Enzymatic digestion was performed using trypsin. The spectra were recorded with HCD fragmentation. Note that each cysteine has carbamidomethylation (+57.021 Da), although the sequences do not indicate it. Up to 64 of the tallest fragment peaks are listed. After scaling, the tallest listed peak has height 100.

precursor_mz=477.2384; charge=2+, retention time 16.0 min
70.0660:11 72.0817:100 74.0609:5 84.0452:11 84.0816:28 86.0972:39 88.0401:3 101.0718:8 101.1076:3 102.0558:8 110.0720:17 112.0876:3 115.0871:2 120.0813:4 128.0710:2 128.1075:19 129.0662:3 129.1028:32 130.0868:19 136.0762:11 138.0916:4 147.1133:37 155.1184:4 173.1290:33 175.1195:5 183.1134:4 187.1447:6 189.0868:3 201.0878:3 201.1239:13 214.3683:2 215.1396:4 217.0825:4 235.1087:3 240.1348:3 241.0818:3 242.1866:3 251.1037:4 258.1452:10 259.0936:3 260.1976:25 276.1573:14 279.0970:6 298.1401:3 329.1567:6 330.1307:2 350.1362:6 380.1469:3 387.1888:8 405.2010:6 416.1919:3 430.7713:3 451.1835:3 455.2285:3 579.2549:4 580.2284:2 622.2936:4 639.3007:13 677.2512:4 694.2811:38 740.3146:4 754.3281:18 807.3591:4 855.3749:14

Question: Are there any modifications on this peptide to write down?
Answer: No modification to report.

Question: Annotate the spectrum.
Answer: y1 +K = 147.1133, y2 +L = 260.1976, b3 +RGD = 329.1567, b4 +S = 416.1919, b5 +Y = 579.2549, b6 +D = 694.2811, b7 +L = 807.3591, y1-H2O = 129.1028, y1-NH3 = 130.0868, y2-H2O = 242.1866, b6-NH3 = 677.2512, immonium K-NH3 = 84.0816, immonium L/I = 86.0972, immonium D = 88.0401, immonium K = 101.1076, immonium R-NH3 = 112.0876, immonium Y = 136.0762

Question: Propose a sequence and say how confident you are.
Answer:
  RGDSYDLK | high
Probable second peptide in the scan: VTDYAEEK/2 at m/z 477.72, with b2 = 201.1239, y2 = 276.1573, y3 = 405.2010, y5 = 639.3007, y6 = 754.3281, y7 = 855.3749